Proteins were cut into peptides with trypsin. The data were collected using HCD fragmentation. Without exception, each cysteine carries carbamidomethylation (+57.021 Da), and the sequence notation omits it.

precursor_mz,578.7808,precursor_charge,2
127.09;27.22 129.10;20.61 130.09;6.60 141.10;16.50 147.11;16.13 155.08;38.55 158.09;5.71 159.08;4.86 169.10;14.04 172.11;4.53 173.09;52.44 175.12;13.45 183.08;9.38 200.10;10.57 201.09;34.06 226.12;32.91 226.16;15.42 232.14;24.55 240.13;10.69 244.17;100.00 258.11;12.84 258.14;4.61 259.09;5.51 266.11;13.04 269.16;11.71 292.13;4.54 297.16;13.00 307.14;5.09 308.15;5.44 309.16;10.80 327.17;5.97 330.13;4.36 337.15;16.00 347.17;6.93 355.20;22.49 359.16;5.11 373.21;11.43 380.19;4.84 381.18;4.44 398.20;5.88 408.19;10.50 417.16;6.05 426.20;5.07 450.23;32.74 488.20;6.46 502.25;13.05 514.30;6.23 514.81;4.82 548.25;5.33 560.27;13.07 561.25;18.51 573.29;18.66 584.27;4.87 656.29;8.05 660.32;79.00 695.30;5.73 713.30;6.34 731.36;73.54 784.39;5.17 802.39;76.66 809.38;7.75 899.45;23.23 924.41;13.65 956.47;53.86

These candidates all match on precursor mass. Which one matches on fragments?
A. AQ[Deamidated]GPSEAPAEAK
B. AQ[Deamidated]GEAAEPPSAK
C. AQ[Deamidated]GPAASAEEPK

The answer is C, AQ[Deamidated]GPAASAEEPK. b and y ions matched: 7 for A, 6 for B and 15 for C.

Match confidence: 99%
Fragment matches: 244.17 (y2), 660.32 (y6), 802.39 (y8), 731.36 (y7), 956.47 (y10), 173.09 (a2), 155.08 (internal GP), 201.09 (b2), 226.12 (internal GPA), 450.23 (y9^2), 127.09 (internal GP-CO), 899.45 (y9), 355.20 (y3-H2O), 129.10 (y1-H2O), 573.29 (y5), 141.10 (internal PA-CO), 147.11 (y1), 337.15 (b4-H2O), 226.16 (y2-H2O), 169.10 (internal PA), 502.25 (y4), 297.16 (internal GPAA), 258.11 (b3), 373.21 (y3), 240.13 (internal PAA), 408.19 (b5-H2O), 183.08 (b2-H2O), 130.09 (y1-NH3), 417.16 (internal SAEE), 327.17 (internal PAAS), 398.20 (a5), 259.09 (internal EE), 784.39 (y8-H2O), 359.16 (internal ASAE), 426.20 (b5), 584.27 (b7), 159.08 (internal AS), 330.13 (internal AEE)